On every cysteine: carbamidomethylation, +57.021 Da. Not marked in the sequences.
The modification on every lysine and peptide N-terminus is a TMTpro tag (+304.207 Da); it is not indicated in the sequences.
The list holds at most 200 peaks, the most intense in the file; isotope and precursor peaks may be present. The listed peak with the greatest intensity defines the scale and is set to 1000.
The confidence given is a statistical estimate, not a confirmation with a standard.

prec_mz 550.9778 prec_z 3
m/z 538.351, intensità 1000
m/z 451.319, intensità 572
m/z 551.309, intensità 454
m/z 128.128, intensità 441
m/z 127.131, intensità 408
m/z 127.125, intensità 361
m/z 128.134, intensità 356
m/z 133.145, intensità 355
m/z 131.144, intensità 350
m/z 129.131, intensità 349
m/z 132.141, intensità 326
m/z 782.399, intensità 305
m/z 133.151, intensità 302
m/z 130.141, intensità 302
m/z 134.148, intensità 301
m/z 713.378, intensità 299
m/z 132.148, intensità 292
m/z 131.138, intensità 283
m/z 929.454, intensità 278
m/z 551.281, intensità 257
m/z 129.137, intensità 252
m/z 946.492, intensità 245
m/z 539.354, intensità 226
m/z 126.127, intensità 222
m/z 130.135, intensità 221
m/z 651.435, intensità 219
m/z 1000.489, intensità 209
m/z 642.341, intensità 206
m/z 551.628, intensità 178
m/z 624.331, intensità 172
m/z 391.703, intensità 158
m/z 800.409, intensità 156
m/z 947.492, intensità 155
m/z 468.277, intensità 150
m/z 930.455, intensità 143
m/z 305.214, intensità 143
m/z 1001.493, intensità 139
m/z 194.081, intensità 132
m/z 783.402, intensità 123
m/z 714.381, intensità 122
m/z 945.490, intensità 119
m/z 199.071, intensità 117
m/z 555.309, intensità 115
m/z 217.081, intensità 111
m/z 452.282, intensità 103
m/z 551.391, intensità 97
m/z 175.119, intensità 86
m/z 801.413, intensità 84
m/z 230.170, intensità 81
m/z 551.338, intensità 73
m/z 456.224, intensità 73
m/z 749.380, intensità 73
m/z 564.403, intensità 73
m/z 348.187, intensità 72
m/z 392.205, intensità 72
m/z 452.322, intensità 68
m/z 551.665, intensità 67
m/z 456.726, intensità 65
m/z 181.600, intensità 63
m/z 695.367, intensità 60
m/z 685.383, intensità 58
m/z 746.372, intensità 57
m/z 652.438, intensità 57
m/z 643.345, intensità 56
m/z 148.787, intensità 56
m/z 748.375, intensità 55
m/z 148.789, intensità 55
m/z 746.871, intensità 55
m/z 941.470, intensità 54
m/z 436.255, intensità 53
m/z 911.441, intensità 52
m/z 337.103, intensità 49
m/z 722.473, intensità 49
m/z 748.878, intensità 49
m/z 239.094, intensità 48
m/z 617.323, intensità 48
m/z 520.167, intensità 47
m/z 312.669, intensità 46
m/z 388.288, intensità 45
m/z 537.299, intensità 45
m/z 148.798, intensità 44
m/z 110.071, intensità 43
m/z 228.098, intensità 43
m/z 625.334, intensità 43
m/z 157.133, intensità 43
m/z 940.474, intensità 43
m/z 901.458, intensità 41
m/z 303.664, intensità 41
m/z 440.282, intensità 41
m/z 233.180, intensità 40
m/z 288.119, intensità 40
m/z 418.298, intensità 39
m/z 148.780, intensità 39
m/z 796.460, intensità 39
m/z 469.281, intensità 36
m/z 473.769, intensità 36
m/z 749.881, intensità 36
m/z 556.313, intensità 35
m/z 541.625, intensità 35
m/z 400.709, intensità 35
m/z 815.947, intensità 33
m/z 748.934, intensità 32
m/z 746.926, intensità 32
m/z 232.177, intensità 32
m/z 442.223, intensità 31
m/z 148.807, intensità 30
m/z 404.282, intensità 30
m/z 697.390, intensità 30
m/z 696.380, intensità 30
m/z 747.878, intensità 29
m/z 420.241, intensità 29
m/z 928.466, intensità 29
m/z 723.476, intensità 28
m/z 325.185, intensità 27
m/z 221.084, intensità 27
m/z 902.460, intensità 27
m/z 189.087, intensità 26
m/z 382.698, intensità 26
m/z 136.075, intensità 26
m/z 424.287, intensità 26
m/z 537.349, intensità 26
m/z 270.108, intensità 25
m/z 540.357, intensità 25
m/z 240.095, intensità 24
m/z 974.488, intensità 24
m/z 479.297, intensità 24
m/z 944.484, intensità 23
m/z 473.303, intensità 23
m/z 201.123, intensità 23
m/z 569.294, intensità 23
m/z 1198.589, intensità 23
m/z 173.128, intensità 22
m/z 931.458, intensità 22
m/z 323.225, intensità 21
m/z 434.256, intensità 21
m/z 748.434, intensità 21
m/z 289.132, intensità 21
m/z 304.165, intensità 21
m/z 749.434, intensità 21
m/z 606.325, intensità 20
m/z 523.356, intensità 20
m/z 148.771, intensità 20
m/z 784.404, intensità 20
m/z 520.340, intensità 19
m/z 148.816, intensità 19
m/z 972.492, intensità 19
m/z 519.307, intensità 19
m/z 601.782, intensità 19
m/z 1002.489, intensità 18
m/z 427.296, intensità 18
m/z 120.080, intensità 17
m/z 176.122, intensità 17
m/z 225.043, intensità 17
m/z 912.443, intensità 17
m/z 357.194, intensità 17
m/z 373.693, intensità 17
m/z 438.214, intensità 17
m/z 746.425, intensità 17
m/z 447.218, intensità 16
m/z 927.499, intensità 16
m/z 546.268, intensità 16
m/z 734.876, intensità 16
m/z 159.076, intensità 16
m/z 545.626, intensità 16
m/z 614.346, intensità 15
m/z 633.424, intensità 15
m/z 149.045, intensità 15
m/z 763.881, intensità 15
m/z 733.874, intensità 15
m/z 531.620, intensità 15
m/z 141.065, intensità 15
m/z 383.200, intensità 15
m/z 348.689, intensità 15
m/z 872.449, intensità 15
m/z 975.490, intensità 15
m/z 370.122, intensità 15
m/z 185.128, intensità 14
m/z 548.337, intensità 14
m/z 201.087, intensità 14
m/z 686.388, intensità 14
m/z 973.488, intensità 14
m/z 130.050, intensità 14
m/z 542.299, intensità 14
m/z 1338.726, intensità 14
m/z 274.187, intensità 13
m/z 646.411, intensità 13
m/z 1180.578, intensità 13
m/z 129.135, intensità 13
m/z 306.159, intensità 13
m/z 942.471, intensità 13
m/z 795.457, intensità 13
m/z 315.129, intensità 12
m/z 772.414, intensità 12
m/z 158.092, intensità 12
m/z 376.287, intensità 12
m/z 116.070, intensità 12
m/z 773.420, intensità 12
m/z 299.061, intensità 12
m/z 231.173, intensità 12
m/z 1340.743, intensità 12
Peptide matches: {"YSSASEAISK": "almost certain, 99%"}
PTMs: only the fixed ones
Chemical formula: C60[13C]14H121N13[15N]4O24
Theoretical neutral mass: 1649.9121 Da
Matched intensity: 67%
Backbone bonds with an ion: 9 of 9
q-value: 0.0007
Precursor neutral mass: 1649.912 Da
Annotation:
y1	451.319
y2	538.351
y3	651.435
y4	722.473
b1	468.277
b2	555.309
b3	642.341
b4	713.378
b5	800.409
b6	929.454
b7	1000.489
y2-18	520.340
y3-18	633.424
b2-18	537.299
b3-18	624.331
b4-18	695.367
b5-18	782.399
b6-18	911.441
a1	440.282
a3	614.346
a4	685.383
a5	772.414
a6	901.458
a7	972.492
SA-18 internal	141.065
AI-28 internal	157.133
SA internal	159.076
IS-28 internal	173.128
AI internal	185.128
SE-28 internal	189.087
SE-18 internal	199.071
EA internal	201.087
IS internal	201.123
SE internal	217.081
ASE-18 internal	270.108
ASE internal	288.119
imm. Y	136.075
intact tag	305.214
reporter ion	126.127
reporter ion	127.125
reporter ion	127.131
reporter ion	128.128
reporter ion	128.134
reporter ion	129.131
reporter ion	129.135
reporter ion	129.137
reporter ion	130.135
reporter ion	130.141
reporter ion	131.138
reporter ion	131.144
reporter ion	132.141
reporter ion	132.148
reporter ion	133.145
reporter ion	133.151
reporter ion	134.148
y1 isotope	452.322
b1 isotope	469.281
y2 isotope	539.354
y2 2nd isotope	540.357
b2 isotope	556.313
b3-18 isotope	625.334
b3 isotope	643.345
y3 isotope	652.438
a4 isotope	686.388
b4 isotope	714.381
y4 isotope	723.476
a5 isotope	773.420
b5-18 isotope	783.402
b5-18 2nd isotope	784.404
b5 isotope	801.413
a6 isotope	902.460
b6-18 isotope	912.443
b6 isotope	930.455
b6 2nd isotope	931.458
a7 isotope	973.488
b7 isotope	1001.493
b7 2nd isotope	1002.489

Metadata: Biological source: Mus musculus. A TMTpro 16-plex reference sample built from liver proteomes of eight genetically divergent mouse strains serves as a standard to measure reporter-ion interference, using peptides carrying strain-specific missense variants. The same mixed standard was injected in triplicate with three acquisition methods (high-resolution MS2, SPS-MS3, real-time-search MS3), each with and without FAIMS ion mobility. The sample was digested using trypsin. Instrument used: Orbitrap Eclipse. Fragmentation used: HCD.